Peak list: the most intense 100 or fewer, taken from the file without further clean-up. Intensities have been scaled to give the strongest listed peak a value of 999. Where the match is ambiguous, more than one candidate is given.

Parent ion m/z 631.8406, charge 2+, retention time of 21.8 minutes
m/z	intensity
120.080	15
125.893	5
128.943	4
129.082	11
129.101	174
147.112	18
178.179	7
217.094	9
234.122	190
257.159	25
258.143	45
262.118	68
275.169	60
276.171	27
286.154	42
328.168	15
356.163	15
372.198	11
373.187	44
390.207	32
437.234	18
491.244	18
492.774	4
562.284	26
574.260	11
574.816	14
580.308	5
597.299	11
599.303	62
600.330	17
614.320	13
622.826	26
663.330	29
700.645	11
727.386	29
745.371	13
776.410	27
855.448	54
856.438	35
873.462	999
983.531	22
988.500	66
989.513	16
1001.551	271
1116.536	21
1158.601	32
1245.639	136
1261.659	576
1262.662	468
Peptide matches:
* NFKPLTATDQK: very high
PTMs: none
Monoisotopic mass: 1261.6667 Da
Precursor mass error: -0.0 ppm
Cleavages seen: 9 of 10
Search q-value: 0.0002
Order taken from the database: T8-D9
Peak identities: y1 147.11; y2 275.17; y4 491.24; y5 562.28; y6 663.33; y7 776.41; y8 873.46; y8 2+ 437.23; y9 1001.55; y10 2+ 574.82; b2 262.12; b3 390.21; b9 988.50; y1-H2O 129.10; y2-H2O 257.16; y2-NH3 258.14; y8-H2O 855.45; y8-NH3 856.44; y9-H2O 983.53; y9-NH3 2+ 492.77; b3-H2O 372.20; b3-NH3 373.19; a2 234.12; precursor-H2O 2+ 622.83; precursor 1262.66; int FK 276.17; int PLTATD 599.30; imm F 120.08

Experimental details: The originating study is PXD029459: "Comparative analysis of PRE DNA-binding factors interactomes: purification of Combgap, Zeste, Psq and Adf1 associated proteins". The analysed material came from Drosophila melanogaster. Recorded for this sample: strain: S2 cells; material: nuclear extract; extract: immunoprecipitation eluate. The protease here was trypsin. The instrument was Orbitrap Fusion Lumos.